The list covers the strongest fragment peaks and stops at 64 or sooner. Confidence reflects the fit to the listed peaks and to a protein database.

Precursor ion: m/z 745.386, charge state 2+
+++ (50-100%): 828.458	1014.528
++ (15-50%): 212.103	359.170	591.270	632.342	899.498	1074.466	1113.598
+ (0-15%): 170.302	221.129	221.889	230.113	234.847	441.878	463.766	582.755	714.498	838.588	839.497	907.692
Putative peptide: GATFVDAPVSGGVGGAK (highly likely, 90%)
Mods: none
Theoretical neutral mass: 1488.7573 Da
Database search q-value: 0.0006
Protein's organism: Hypsibius exemplaris
Observed mass: 1488.757 Da
Order not shown by the fragments: G1-T3, P8-V9, S10-K17
Peak labels: 1014.528: y12, 828.458: y10, 1113.598: y13, 899.498: y11, 359.170: b4-H2O, 212.103: b3-H2O, 632.342: y8, 591.270: b6, 230.113: b3

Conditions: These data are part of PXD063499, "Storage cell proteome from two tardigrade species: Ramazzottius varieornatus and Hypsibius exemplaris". The study's record names Ramazzottius varieornatus and Hypsibius exemplaris. Sample conditions: material: storage cells; treatment: starved 48 h. Cleavage enzyme: trypsin. MS instrument: Orbitrap Exploris 480 | fragmentation: HCD.